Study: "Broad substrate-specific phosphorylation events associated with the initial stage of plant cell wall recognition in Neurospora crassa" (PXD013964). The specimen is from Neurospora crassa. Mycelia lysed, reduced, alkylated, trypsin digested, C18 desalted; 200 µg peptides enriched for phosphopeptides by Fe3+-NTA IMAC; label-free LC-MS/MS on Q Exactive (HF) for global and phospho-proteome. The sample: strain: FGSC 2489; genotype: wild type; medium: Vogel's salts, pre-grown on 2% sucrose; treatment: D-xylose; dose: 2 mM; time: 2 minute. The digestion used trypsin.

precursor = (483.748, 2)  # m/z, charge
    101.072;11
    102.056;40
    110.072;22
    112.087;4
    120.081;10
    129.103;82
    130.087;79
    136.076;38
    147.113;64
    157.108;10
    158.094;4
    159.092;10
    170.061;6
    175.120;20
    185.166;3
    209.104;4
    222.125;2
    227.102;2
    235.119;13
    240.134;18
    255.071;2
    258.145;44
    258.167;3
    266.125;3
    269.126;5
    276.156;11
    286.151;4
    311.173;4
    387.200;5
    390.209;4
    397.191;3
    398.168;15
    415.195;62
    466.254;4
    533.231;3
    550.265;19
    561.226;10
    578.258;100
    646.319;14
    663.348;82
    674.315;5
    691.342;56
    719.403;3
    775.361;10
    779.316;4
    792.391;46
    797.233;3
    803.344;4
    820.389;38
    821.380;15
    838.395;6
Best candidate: REEYLEK - 99%
Modified residues: none; Formula: C42H67N11O15; Calculated monoisotopic mass: 965.4818 Da; Matched intensity: 78%; Backbone bonds with an ion: 5 of 6; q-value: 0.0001; Protein: 60S ribosomal protein L10 (NCU08964, Q7S7F0); Location: 178-184; Species: Neurospora crassa; Residues the ladder does not order: R1-E2
What each peak is: 147.113 = y1, 276.156 = y2, 286.151 = b2, 415.195 = b3, 578.258 = b4, 691.342 = b5, 820.389 = b6, 129.103 = y1-H2O, 130.087 = y1-NH3, 258.145 = y2-H2O, 269.126 = b2-NH3, 398.168 = b3-NH3, 561.226 = b4-NH3, 674.315 = b5-NH3, 387.200 = a3, 550.265 = a4, 663.348 = a5, 792.391 = a6, 102.056 = E immonium, 112.087 = R-NH3 immonium, 136.076 = Y immonium